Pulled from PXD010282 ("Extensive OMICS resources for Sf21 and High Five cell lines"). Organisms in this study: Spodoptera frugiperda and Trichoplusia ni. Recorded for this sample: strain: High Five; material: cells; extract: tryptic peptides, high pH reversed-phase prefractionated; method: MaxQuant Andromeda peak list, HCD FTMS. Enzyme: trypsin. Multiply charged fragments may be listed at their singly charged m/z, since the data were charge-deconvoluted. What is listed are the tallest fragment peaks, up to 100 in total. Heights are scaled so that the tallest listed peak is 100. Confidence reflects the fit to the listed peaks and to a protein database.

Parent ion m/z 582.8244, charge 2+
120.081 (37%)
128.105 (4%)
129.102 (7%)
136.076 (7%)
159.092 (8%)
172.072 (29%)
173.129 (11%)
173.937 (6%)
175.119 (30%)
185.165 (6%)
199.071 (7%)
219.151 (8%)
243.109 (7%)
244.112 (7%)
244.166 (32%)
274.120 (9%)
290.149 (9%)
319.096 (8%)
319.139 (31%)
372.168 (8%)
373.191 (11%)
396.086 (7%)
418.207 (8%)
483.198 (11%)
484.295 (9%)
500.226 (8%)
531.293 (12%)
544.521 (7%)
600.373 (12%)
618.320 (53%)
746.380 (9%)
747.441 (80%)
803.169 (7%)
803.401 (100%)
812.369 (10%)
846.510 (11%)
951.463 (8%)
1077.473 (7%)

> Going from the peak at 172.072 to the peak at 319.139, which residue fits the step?
Spacing 147.067 -> phenylalanine (F), residue mass 147.068.

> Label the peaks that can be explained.
244.17: y2; 600.37: y6; 747.44: y7; 846.51: y8; 172.07: b2; 319.14: b3; 418.21: b4; 129.10: y1-18; 290.15: int FAA; 120.08: Imm-F

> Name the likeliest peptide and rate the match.
GNFVFAALTPK, near certain, 99%

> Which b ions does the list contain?
b2, b3 and b4.

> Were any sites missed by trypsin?
Zero missed sites.

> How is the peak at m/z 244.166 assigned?
mz=244.166; ion=y2; description=the last 2 residues (PK), charge 1+

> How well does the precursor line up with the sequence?
Using the theoretical m/z of 582.8242, one obtains an error of +0.3 ppm.